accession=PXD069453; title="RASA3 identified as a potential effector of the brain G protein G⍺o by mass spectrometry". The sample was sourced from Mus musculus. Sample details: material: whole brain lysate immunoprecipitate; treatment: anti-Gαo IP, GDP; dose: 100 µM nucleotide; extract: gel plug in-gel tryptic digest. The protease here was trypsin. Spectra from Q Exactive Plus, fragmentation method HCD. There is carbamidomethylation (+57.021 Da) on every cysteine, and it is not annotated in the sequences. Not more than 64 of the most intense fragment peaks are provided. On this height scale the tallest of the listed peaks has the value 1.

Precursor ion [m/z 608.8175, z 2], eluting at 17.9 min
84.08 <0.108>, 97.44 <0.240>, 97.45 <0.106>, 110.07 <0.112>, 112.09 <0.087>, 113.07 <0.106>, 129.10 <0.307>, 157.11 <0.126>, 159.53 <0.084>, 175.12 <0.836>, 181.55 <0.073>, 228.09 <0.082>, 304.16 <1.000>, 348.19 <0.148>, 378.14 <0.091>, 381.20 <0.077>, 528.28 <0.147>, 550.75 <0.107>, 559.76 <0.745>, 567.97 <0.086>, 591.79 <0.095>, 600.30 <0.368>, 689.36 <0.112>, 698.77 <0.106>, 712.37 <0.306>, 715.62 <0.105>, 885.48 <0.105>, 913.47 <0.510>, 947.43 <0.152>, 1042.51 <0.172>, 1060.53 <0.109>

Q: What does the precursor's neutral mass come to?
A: (m/z − 1.00728) × 2 = 1215.620 Da.

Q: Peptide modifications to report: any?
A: No, there is none to report.

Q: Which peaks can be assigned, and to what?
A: {"84.08": "K-NH3 immonium", "112.09": "R-NH3 immonium", "157.11": "y1-H2O", "175.12": "y1", "304.16": "y2", "528.28": "b4", "600.30": "prec-NH3²⁺", "689.36": "y5", "885.48": "a7", "913.47": "b7", "947.43": "y7", "1042.51": "b8", "1060.53": "y8"}

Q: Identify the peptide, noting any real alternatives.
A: RIEEQKEER
Reliability: 99%